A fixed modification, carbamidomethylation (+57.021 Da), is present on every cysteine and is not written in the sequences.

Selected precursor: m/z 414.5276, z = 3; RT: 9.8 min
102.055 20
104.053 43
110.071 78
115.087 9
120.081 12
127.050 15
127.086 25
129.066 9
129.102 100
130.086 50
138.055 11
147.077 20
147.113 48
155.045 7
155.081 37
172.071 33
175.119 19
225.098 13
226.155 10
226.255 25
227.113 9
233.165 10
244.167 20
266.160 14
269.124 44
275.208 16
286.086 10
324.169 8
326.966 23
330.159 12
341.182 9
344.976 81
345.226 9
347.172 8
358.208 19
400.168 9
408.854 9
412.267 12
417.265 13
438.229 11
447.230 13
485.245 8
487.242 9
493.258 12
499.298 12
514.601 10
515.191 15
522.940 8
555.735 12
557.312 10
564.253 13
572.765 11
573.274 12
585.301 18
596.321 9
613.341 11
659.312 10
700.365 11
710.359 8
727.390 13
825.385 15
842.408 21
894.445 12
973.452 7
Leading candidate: PGNMDNNSHKK
Confidence: 0.99
Molecular formula: C49H80N18O18S
Mass error: -0.7 ppm
Matched intensity: 55%
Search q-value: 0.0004
Observed mass: 1240.561 Da
Order taken from the database: none
Ions assigned: 147.113: y1+ | 275.208: y2+ | 412.267: y3+ | 499.298: y4+ | 613.341: y5+ | 727.390: y6+ | 842.408: y7+ | 973.452: y8+ | 572.765: y10++ | 155.081: b2+ | 269.124: b3+ | 400.168: b4+ | 515.191: b5+ | 129.102: y1-H2O+ | 130.086: y1-NH3+ | 596.321: y5-NH3+ | 710.359: y6-NH3+ | 825.385: y7-NH3+ | 564.253: y10-NH3++ | 127.086: a2+ | 408.854: p-NH3+++ | 172.071: GN internal | 225.098: SH internal | 266.160: HK internal | 104.053: imm(M) | 110.071: imm(H)

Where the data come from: The peptides come from proteins digested with trypsin. Instrument: Orbitrap Exploris 480.